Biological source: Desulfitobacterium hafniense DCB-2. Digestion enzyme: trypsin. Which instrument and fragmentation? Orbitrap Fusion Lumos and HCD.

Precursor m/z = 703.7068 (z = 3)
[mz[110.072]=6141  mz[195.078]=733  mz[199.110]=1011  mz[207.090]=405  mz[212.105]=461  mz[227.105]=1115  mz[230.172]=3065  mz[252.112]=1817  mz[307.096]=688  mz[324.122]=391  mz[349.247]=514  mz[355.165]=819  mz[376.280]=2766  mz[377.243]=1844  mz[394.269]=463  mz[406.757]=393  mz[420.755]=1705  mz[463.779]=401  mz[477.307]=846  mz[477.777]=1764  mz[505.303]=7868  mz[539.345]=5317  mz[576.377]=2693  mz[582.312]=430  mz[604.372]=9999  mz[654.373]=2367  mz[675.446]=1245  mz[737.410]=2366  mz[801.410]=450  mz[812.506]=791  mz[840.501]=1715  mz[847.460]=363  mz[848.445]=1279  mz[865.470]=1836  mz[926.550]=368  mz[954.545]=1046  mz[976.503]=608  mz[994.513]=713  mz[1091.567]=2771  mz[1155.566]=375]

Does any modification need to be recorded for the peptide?
Yes, it is modified: a TMT 6/10/11-plex tag on the N-terminus, oxidation on M10 and a TMT 6/10/11-plex tag on K13.

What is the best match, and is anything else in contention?
[TMT6plex]-FQVVHNPEQM[Oxidation]DYK[TMT6plex] [0.99]

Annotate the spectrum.
mz,ion
110.07,imm H
199.11,int. PE-CO
212.11,int. NP
227.11,int. PE
230.17,whole tag
252.11,int. HN
349.25,a1
355.17,int. PEQ
376.28,y1
377.24,b1
420.76,b5++
477.31,a2
477.78,b6++
505.30,b2
539.35,y2
576.38,a3
582.31,b8-NH3++
604.37,b3
654.37,y3
737.41,y4-CH4SO
801.41,y4
812.51,a5
840.50,b5
865.47,y5-CH4SO
926.55,a6
954.55,b6
994.51,y6-CH4SO
1091.57,y7-CH4SO
1155.57,y7